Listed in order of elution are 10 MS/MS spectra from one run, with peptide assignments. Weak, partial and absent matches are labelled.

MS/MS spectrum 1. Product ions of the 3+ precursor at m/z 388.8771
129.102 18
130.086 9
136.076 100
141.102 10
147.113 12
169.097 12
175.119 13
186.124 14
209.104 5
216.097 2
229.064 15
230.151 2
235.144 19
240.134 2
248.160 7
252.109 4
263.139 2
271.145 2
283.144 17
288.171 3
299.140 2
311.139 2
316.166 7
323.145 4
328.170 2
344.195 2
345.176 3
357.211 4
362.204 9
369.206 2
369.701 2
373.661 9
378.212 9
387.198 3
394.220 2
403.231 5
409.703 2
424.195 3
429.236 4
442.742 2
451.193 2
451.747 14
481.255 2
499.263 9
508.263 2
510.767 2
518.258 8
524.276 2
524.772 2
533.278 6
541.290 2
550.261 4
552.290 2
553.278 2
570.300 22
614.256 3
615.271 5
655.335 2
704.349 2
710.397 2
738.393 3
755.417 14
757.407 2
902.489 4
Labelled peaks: 147.113 (y1 +K), 248.160 (y2 +T), 362.204 (y3 +N), 499.263 (y4 +H), 570.300 (y5 +A), 755.417 (y6 +K(cam)), 378.212 (y6++), 902.489 (y7 +F), 451.747 (y7++), 533.278 (y8++ +Y), 263.139 (b2 +VY), 129.102 (y1-H2O), 130.086 (y1-NH3), 230.151 (y2-H2O), 344.195 (y3-H2O), 345.176 (y3-NH3), 481.255 (y4-H2O), 552.290 (y5-H2O), 553.278 (y5-NH3), 738.393 (y6-NH3), 369.206 (y6-H2O++), 369.701 (y6-NH3++), 442.742 (y7-H2O++), 524.276 (y8-H2O++), 235.144 (a2), 209.104 (internal AH), 216.097 (internal NT), 252.109 (internal HN), 283.144 (internal YF-CO), 311.139 (internal YF), 323.145 (internal AHN), 394.220 (internal K(cam)AH), 424.195 (internal AHNT), 508.263 (internal K(cam)AHN), 541.290 (internal FK(cam)AH), 136.076 (imm Y)
Proposed peptide: VYFK(cam)AHNTK
Assignment confidence: 0.90

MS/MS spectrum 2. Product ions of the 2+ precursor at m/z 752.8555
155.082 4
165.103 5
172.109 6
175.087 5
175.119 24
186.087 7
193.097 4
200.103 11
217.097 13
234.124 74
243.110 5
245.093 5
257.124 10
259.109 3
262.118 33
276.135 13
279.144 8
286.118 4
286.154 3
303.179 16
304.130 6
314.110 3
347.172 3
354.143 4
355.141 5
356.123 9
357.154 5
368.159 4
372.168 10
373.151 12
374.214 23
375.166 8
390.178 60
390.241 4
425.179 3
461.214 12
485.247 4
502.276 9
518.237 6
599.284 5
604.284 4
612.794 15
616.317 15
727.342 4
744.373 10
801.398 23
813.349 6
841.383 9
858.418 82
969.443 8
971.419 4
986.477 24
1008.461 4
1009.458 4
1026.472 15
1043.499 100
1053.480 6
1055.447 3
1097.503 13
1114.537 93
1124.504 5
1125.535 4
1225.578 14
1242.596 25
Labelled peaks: 175.119 (y1 +R), 303.179 (y2 +Q), 374.214 (y3 +A), 502.276 (y4 +Q), 616.317 (y5 +N), 744.373 (y6 +Q), 801.398 (y7 +G), 858.418 (y8 +G), 986.477 (y9 +Q), 1043.499 (y10 +G), 1114.537 (y11 +A), 1242.596 (y12 +Q), 262.118 (b2 +NF), 390.178 (b3 +Q), 461.214 (b4 +A), 518.237 (b5 +G), 286.154 (y2-NH3), 485.247 (y4-NH3), 599.284 (y5-NH3), 727.342 (y6-NH3), 969.443 (y9-NH3), 1026.472 (y10-NH3), 1097.503 (y11-NH3), 1225.578 (y12-NH3), 245.093 (b2-NH3), 372.168 (b3-H2O), 373.151 (b3-NH3), 234.124 (a2), 172.109 (internal QA-CO), 186.087 (internal GQ), 200.103 (internal QA), 243.110 (internal QN), 257.124 (internal QAG), 276.135 (internal FQ), 347.172 (internal FQA), 357.154 (internal GGQN)
Proposed peptide: NFQAGQGGQNQAQR isolated at M+1
Assignment confidence: 0.99

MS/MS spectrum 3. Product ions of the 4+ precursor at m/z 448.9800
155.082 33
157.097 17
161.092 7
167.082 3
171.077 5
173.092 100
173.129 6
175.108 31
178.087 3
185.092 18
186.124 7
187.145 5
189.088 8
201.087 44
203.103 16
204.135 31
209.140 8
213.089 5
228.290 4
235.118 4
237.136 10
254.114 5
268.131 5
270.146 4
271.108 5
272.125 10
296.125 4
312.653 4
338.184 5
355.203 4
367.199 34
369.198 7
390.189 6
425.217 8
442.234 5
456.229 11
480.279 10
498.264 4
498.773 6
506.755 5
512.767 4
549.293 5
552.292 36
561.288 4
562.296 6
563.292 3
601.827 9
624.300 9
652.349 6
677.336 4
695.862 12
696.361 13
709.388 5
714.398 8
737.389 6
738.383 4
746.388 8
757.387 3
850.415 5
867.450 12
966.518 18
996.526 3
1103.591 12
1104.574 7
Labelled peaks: 204.135 (y2 +GK), 367.199 (y3 +Y), 480.279 (y4 +L), 714.398 (y6 +PH), 867.450 (y7 +H(ox)), 966.518 (y8 +V), 552.292 (y9++ +H), 601.827 (y10++ +V), 652.349 (y11++ +T), 695.862 (y12++ +S), 746.388 (y13++ +T), 201.087 (b2 +AE), 186.124 (y2-H2O), 850.415 (y7-NH3), 737.389 (y13-H2O++), 173.092 (a2), 161.092 (internal TS-CO), 171.077 (internal TS-H2O), 175.108 (internal TT-CO), 185.092 (internal TT-H2O), 189.088 (internal TS), 203.103 (internal TT), 209.140 (internal VH-CO), 235.118 (internal PH), 237.136 (internal VH), 338.184 (internal TVH), 390.189 (internal HVH(ox)), 425.217 (internal STVH), 696.361 (y12++ iso1)
Proposed peptide: AETTSTVHVH(ox)PHLYGK
Assignment confidence: 0.85

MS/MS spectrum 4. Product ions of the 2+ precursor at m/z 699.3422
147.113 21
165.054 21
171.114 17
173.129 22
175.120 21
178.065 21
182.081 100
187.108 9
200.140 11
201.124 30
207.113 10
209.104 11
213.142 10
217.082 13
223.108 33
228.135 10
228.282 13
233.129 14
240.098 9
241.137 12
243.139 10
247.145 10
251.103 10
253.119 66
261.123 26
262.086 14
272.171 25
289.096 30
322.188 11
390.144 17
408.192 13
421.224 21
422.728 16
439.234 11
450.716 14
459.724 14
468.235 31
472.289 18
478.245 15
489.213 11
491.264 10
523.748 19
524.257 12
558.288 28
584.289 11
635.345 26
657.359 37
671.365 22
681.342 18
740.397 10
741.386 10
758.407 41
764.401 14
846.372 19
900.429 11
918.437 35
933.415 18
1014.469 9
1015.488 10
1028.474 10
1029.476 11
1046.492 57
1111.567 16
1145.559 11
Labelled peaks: 182.081 (y1 +Y), 253.119 (y2 +A), 201.124 (b2 +LS), 558.288 (b5 +NKD), 657.359 (b6 +V), 758.407 (b7 +T), 918.437 (b8 +C(cam)), 459.724 (b8++), 1046.492 (b9 +Q), 523.748 (b9++), 1145.559 (b10 +V), 740.397 (b7-H2O), 741.386 (b7-NH3), 900.429 (b8-H2O), 450.716 (b8-H2O++), 1029.476 (b9-NH3), 173.129 (a2), 171.114 (internal VA), 200.140 (internal QV-CO), 228.135 (internal QV), 262.086 (internal TC(cam)), 289.096 (internal C(cam)Q), 390.144 (internal TC(cam)Q), 489.213 (internal VTC(cam)Q)
Proposed peptide: LSNKDVTC(cam)QVAY
Assignment confidence: 0.99

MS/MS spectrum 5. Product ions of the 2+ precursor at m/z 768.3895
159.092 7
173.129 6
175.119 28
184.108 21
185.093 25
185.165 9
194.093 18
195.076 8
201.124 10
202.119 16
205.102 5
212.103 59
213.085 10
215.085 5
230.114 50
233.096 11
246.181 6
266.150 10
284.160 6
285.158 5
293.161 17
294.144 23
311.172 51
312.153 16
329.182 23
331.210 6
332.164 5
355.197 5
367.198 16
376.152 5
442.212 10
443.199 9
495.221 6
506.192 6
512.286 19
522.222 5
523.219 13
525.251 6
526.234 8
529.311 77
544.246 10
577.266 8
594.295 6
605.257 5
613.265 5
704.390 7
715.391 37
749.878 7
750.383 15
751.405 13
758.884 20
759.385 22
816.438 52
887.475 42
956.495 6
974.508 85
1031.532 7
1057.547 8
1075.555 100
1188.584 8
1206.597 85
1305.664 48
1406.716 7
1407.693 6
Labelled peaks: 175.119 (y1 +R), 331.210 (y3 +GV), 529.311 (y5 +PT), 715.391 (y6 +W), 816.438 (y7 +T), 887.475 (y8 +A), 974.508 (y9 +S), 1075.555 (y10 +T), 1206.597 (y11 +M), 1305.664 (y12 +V), 1406.716 (y13 +T), 230.114 (b2 +QT), 329.182 (b3 +V), 512.286 (y5-NH3), 956.495 (y9-H2O), 1057.547 (y10-H2O), 1188.584 (y11-H2O), 212.103 (b2-H2O), 213.085 (b2-NH3), 311.172 (b3-H2O), 312.153 (b3-NH3), 442.212 (b4-H2O), 443.199 (b4-NH3), 544.246 (b5-NH3), 202.119 (a2), 758.884 (parent-H2O++), 173.129 (internal TV-CO), 201.124 (internal TV), 205.102 (internal MT-CO), 215.085 (internal MT-H2O), 233.096 (internal MT), 332.164 (internal TVM), 355.197 (internal PTGV), 159.092 (imm W), 759.385 (parent-H2O++ iso1)
Proposed peptide: QTVMTSATWPTGVR isolated at M+1
Assignment confidence: 0.99

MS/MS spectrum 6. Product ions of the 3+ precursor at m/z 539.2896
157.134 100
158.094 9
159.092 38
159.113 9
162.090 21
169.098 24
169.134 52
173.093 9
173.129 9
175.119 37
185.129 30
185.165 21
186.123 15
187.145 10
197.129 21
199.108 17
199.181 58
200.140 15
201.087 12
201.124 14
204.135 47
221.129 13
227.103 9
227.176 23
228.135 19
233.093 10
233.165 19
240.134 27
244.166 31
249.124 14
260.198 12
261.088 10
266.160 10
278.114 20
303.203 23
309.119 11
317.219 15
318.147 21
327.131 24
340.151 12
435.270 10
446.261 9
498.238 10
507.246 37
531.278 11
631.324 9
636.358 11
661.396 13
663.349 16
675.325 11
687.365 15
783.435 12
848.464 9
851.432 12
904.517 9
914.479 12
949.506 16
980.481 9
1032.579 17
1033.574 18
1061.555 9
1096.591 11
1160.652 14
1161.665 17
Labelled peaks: 204.135 (y2 +GK), 303.203 (y3 +V), 663.349 (y6 +SC(cam)I), 848.464 (y7 +K(cam)), 949.506 (y8 +T), 1096.591 (y9 +F), 185.129 (b2 +AL), 186.123 (y2-H2O), 157.134 (a2), 244.166 (a3)
Proposed peptide: ALSTFFTK(cam)SC(cam)IVGK
Assignment confidence: 0.90

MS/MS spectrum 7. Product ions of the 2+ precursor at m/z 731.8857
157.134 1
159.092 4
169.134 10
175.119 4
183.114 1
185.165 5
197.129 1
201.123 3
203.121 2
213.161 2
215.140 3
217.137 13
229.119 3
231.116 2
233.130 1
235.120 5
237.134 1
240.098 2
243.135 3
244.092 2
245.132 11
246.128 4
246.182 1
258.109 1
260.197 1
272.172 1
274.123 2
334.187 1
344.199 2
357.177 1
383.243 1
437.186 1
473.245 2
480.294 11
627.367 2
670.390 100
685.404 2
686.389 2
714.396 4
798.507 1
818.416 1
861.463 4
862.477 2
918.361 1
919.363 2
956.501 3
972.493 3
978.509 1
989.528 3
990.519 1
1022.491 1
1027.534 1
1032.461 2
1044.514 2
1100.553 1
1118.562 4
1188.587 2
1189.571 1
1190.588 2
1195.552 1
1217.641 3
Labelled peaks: 246.182 (y2 +VK), 383.243 (y3 +H), 480.294 (y4 +P), 627.367 (y5 +F), 714.396 (y6 +S), 861.463 (y7 +F), 989.528 (y8 +Q), 1118.562 (y9 +E), 1217.641 (y10 +V), 245.132 (b2 +LM), 344.199 (b3 +V), 473.245 (b4 +E), 972.493 (y8-NH3), 1100.553 (y9-H2O), 217.137 (a2), 334.187 (internal PHV), 357.177 (internal VEQ)
Proposed peptide: LMVEQFSFPHVK isolated at M+1
Assignment confidence: 0.99

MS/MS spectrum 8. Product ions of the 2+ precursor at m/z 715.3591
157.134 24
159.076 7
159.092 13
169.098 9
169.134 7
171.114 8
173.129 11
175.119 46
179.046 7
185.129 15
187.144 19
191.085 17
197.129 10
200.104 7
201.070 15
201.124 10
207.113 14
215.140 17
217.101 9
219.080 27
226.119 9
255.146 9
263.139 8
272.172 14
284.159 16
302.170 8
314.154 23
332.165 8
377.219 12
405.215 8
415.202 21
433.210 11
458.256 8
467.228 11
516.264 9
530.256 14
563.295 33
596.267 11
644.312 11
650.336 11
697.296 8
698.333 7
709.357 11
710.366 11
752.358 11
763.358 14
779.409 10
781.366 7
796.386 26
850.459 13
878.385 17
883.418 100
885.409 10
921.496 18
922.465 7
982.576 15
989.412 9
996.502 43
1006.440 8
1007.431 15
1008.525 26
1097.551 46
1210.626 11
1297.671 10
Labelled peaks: 175.119 (y1 +R), 467.228 (y3 +YE), 596.267 (y4 +E), 709.357 (y5 +L), 796.386 (y6 +S), 883.418 (y7 +S), 996.502 (y8 +I), 1097.551 (y9 +T), 1210.626 (y10 +L), 1297.671 (y11 +S), 219.080 (b2 +MS), 332.165 (b3 +L), 433.210 (b4 +T), 201.070 (b2-H2O), 314.154 (b3-H2O), 415.202 (b4-H2O), 191.085 (a2), 405.215 (a4), 173.129 (internal SL-CO), 187.144 (internal LT-CO), 197.129 (internal LT-H2O), 201.124 (internal SL), 215.140 (internal LT), 284.159 (internal SLT-H2O), 302.170 (internal SLT), 710.366 (y5 iso1)
Proposed peptide: MSLTISSLEYER isolated at M+1
Assignment confidence: 0.99

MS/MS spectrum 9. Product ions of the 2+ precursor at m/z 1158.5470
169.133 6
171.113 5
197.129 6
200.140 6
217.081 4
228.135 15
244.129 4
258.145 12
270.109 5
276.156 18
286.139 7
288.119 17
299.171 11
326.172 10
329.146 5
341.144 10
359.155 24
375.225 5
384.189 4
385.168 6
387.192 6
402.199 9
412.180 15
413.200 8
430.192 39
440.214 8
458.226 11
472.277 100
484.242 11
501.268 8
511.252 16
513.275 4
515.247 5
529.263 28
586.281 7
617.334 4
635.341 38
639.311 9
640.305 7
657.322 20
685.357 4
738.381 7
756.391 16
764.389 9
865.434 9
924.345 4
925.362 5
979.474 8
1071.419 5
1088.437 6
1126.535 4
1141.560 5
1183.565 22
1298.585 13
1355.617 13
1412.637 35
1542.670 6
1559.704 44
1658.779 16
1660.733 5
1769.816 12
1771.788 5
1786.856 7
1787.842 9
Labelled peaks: 276.156 (y2 +EK), 375.225 (y3 +V), 472.277 (y4 +P), 635.341 (y5 +Y), 764.389 (y6 +E), 865.434 (y7 +T), 979.474 (y8 +N), 1126.535 (y9 +F), 1183.565 (y10 +G), 1298.585 (y11 +N(deam)), 1355.617 (y12 +G), 1412.637 (y13 +G), 1559.704 (y14 +F), 1658.779 (y15 +V), 244.129 (b3 +AAT), 359.155 (b4 +D), 430.192 (b5 +A), 529.263 (b6 +V), 657.322 (b7 +Q), 756.391 (b8 +V), 258.145 (y2-H2O), 617.334 (y5-H2O), 1542.670 (y14-NH3), 1769.816 (y16-NH3), 341.144 (b4-H2O), 412.180 (b5-H2O), 511.252 (b6-H2O), 639.311 (b7-H2O), 738.381 (b8-H2O), 402.199 (a5), 501.268 (a6), 169.133 (internal PV-CO), 171.113 (internal AV), 197.129 (internal PV), 200.140 (internal VQ-CO), 217.081 (internal TD), 228.135 (internal VQ), 270.109 (internal ATD-H2O), 286.139 (internal DAV), 288.119 (internal ATD), 299.171 (internal AVQ), 326.172 (internal PVE)
Proposed peptide: AATDAVQVFGGN(deam)GFNTEYPVEK isolated at M+1
Assignment confidence: 0.90

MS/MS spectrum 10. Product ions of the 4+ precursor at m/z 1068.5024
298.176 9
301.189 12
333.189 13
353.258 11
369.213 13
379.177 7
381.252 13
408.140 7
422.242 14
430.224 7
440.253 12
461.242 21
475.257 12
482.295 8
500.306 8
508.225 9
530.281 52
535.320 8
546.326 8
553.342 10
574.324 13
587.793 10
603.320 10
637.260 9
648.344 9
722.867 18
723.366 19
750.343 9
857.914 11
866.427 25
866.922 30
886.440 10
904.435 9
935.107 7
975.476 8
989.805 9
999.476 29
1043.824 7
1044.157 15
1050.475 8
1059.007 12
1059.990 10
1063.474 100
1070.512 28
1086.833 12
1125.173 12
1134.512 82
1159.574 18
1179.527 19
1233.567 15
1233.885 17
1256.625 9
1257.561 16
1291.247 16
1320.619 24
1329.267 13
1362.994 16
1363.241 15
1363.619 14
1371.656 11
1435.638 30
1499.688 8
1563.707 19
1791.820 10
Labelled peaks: 648.344 (y5), 430.224 (y7++ +PN), 530.281 (y9++ +LS), 587.793 (y10++ +D), 722.867 (y12++ +RN), 866.427 (y15++ +ATD), 1159.574 (y21++), 935.107 (y25+++), 1043.824 (y27+++ +YY), 1086.833 (y28+++ +E), 1125.173 (y29+++ +D), 1179.527 (y30+++ +Y), 1233.885 (y31+++ +Y), 1257.561 (y32+++ +A), 1291.247 (y33+++ +T), 500.306 (b5), 857.914 (y15-NH3++), 381.252 (b4-H2O), 482.295 (b5-H2O), 553.342 (b6-H2O), 1563.707 (b13-H2O), 298.176 (internal LSP), 408.140 (internal YDE), 723.366 (y12++ iso1), 866.922 (y15++ iso1), 1044.157 (y27+++ iso1)
Proposed peptide: ALTITAYYDEYYNQQN(deam)SGILTDATDRNDLSPNSETRR isolated at M+1
Assignment confidence: 0.35
Alternative assignments: ALTITAYYDEYYN(deam)QQNSGILTDATDRNDLSPNSETRR isolated at M+1 (0.30); ALTITAYYDEYYNQQNSGILTDATDRNDLSPNSETRR isolated at M+2 (0.10); ALTITAYYDEYYNQ(deam)QNSGILTDATDRNDLSPNSETRR isolated at M+1 (0.05)

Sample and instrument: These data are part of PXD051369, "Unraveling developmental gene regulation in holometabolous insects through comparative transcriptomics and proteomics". The sample analysed here came from Bombyx mori. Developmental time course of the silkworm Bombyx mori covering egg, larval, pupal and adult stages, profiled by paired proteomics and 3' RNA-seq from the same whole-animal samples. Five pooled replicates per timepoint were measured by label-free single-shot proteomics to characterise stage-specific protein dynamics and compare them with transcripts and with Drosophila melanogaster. Digestion was done with trypsin. Fragmentation was carried out by HCD, with Orbitrap Exploris 480 as the instrument.